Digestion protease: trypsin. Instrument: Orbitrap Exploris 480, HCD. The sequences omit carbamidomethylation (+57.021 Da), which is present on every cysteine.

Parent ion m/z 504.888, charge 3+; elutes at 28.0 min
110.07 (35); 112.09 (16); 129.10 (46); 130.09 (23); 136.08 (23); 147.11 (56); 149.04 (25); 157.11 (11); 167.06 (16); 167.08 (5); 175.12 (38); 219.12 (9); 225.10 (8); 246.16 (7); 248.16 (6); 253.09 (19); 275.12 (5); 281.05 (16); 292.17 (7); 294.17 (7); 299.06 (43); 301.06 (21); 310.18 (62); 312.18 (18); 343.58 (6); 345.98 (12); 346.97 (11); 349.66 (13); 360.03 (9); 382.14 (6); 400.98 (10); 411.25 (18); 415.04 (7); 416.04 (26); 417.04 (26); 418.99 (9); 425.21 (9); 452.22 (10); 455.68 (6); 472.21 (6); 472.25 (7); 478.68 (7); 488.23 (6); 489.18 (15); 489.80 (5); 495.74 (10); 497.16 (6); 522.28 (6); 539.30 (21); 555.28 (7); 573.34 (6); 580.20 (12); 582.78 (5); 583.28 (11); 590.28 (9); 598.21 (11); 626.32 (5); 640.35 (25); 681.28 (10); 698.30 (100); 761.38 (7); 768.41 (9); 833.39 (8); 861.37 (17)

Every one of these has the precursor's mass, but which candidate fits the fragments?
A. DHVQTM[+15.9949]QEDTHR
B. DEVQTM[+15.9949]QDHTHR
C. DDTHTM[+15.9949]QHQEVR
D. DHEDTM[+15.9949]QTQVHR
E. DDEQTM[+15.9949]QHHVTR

Pick D, DHEDTM[+15.9949]QTQVHR. b and y ions matched: 3 for A, 3 for B, 1 for C, 10 for D and 1 for E.

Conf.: 0.99
Fragment annotation: 175.12: y1, 312.18: y2, 411.25: y3, 539.30: y4, 640.35: y5, 768.41: y6, 253.09: b2, 382.14: b3, 497.16: b4, 598.21: b5, 157.11: y1-H2O, 522.28: y4-NH3, 580.20: b5-H2O, 478.68: b8-H2O²⁺, 225.10: a2, 110.07: imm(H), 112.09: imm(R-NH3)
Probably co-isolated: RHMGTDYK [z=2] - 147.11: y1, 294.17: b2, 310.18: y2, 425.21: b3, 583.28: b5, 698.30: b6, 861.37: b7